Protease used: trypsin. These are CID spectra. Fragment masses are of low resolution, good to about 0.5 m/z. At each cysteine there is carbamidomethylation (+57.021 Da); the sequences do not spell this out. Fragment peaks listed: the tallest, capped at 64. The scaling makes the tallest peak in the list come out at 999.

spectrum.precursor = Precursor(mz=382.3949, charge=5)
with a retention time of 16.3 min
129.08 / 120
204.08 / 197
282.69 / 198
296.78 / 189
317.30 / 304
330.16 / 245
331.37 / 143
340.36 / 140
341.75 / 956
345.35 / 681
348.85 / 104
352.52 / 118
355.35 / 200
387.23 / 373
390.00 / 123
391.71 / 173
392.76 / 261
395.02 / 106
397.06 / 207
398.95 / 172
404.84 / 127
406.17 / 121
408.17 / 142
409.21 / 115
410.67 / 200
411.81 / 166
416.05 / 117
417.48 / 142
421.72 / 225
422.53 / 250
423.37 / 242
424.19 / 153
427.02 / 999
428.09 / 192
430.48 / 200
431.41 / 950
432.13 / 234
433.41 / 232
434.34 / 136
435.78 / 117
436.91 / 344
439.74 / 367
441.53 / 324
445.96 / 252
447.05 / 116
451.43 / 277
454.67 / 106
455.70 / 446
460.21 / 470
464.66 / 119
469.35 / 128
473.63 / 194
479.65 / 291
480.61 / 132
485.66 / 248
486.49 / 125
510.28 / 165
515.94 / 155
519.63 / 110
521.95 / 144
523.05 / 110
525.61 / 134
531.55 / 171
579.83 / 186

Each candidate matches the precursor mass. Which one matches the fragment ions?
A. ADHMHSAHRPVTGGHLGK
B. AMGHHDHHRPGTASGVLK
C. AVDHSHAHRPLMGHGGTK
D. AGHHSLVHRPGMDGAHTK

Selected: A, ADHMHSAHRPVTGGHLGK. b and y ions with a match: 15 for A, 6 for B, 9 for C and 3 for D.

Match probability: 0.95
Fragment ions: y2 = 204.08 | y3 = 317.30 | y9 2+ = 433.41 | y11 2+ = 579.83 | y11 3+ = 387.23 | y13 3+ = 439.74